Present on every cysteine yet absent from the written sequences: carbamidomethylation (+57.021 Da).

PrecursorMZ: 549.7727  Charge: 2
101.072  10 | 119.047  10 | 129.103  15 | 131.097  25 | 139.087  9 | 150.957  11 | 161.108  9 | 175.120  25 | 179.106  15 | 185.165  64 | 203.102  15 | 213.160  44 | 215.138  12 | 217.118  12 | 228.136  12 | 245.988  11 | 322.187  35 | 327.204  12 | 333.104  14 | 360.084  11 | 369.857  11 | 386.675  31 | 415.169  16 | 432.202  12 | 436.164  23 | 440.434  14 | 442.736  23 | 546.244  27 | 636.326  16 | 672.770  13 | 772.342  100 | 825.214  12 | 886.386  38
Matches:
1. VLNPENPCR (0.99)
Mods: only the fixed ones | Chemical formula: C45H75N15O15S | Share of listed intensity explained: 52% | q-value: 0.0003 | From protein: Clathrin heavy chain (LOC112286521, A9T0L4)
Interpreted peaks: 175.120 [y1] | 185.165 [a2] | 213.160 [b2] | 228.136 [int(LN)] | 327.204 [b3] | 386.675 [y6 2+] | 432.202 [y3] | 546.244 [y4] | 772.342 [y6] | 886.386 [y7]

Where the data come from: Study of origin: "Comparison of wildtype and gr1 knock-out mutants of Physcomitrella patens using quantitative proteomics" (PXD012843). Biological source: Physcomitrium patens. Conditions of this sample: material: protonema; treatment: high light; time: 1 h; mixed genotypes: wild type background (plastid roGFP2 sensor line) and gr1 knockout. The enzyme used for digestion was trypsin. Spectra from Q Exactive, fragmentation method HCD.